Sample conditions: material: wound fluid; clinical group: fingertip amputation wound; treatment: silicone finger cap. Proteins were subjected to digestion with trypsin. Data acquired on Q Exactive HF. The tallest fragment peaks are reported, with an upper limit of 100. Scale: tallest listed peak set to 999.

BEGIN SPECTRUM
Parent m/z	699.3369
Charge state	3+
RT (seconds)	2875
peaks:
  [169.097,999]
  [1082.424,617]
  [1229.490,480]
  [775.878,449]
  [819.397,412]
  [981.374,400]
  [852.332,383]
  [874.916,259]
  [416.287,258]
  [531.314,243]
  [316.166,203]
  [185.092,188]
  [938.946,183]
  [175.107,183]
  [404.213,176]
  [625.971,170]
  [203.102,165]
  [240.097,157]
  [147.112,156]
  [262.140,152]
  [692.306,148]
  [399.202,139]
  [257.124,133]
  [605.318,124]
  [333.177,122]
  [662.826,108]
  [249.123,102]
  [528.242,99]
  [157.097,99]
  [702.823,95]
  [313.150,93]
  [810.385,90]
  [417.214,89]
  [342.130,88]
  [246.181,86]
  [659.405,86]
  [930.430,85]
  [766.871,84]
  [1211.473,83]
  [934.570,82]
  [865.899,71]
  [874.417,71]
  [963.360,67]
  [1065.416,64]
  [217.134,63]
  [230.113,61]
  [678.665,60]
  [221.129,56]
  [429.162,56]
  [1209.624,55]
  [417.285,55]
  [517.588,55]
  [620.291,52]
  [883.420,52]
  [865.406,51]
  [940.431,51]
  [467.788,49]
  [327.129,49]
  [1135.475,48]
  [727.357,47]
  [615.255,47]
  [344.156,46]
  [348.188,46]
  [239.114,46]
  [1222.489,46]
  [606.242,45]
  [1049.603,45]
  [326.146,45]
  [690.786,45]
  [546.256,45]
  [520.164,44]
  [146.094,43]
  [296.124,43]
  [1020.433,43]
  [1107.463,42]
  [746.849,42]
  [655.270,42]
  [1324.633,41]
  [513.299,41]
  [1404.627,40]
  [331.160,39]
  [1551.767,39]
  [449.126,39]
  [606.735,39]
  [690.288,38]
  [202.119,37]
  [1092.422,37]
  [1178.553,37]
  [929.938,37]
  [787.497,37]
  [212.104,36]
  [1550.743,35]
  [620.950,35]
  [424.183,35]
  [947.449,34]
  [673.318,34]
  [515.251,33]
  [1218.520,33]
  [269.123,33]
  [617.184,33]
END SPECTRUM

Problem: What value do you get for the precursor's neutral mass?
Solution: The m/z less the proton mass (1.00728), all multiplied by 3, is 2094.989 Da.

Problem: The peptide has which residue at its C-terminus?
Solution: K (lysine).

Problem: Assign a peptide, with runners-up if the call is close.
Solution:
1. TTQQSPEDC[Carbamidomethyl]DFKKDGLVK (very strong, 99%)

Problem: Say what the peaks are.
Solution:
mz,ion
775.878,y13^2+
819.397,y14^2+
874.916,y15-NH3^2+
416.287,y4
531.314,y5
185.092,b2-H2O
938.946,y16-NH3^2+
175.107,a2
203.102,b2
147.112,y1
605.318,y10^2+
662.826,y11^2+
528.242,b5-H2O
313.150,b3-H2O
810.385,y14-H2O^2+
342.130,PED internal
246.181,y2
659.405,y6
766.871,y13-H2O^2+
934.570,y8
874.417,y15-H2O^2+
429.162,SPED internal
1209.624,y10
883.420,y15^2+
467.788,y8^2+
727.357,y12^2+
344.156,QQS internal
1049.603,y9
326.146,QQS-H2O internal
546.256,b5
1324.633,y11
513.299,y5-H2O
331.160,b3
787.497,y7
1550.743,y13
947.449,y16^2+
617.184,PEDC[Carbamidomethyl]D internal

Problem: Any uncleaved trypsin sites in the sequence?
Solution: No cut occurred after K12 and K13, so the count is 2.

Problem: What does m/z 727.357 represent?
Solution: The peak at m/z 727.357 is assigned to y12^2+, which represents the last 12 residues (EDCDFKKDGLVK), charge 2+.

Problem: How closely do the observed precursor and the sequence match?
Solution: The mass error is -0.1 ppm, as the calculated m/z is 699.3370.

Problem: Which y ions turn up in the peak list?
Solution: y1, y2, y4, y5, y6, y7, y8, y9, y10, y11, y12, y13, y14, y15 and y16.